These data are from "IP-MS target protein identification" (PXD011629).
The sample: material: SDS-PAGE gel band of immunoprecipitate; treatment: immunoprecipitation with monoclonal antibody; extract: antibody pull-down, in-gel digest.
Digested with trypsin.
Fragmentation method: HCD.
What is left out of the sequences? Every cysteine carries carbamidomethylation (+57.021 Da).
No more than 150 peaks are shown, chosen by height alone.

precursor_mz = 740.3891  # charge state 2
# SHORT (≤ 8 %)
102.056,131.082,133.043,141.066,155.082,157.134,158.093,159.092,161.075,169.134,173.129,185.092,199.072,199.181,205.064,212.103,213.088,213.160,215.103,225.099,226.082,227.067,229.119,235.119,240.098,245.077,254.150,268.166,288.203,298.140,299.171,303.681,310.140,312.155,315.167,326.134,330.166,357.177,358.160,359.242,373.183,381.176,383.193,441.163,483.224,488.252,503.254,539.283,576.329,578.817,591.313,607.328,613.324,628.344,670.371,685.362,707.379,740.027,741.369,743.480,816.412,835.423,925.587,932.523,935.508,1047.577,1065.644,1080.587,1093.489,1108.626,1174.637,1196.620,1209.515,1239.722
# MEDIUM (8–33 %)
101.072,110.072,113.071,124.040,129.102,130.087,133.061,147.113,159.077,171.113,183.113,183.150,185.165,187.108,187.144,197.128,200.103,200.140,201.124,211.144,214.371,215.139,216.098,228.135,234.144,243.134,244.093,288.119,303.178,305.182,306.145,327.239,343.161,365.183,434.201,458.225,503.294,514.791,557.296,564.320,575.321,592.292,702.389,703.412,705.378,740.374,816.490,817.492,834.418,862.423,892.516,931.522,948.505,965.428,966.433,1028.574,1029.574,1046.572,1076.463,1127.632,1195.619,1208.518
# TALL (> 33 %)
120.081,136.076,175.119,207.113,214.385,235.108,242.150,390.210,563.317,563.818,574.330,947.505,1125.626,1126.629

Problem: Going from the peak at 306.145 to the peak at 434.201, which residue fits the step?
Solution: Between the peaks lies a gap of 128.056, matching glutamine (Q), for which the residue mass is 128.059.

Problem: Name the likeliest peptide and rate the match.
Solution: SFAQVLELSAEASK, confident, 99%

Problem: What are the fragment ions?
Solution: 101.072 is Imm-Q | 102.056 is Imm-E | 120.081 is Imm-F | 129.102 is y1-18 | 130.087 is y1-17 | 147.113 is y1 | 207.113 is a2 | 234.144 is y2 | 235.108 is b2 | 288.119 is internal SAE | 299.171 is internal AQV | 305.182 is y3 | 306.145 is b3 | 312.155 is internal ELS-18 | 330.166 is internal ELS | 434.201 is b4 | 578.817 is y11-18^2 | 592.292 is y6 | 628.344 is b6-18 | 705.378 is y7 | 816.412 is y8-18 | 834.418 is y8 | 835.423 is y8 13C | 947.505 is y9 | 948.505 is y9 13C | 1174.637 is y11

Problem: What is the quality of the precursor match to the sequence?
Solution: m/z calculated: 740.3881. Resulting error: +1.3 ppm.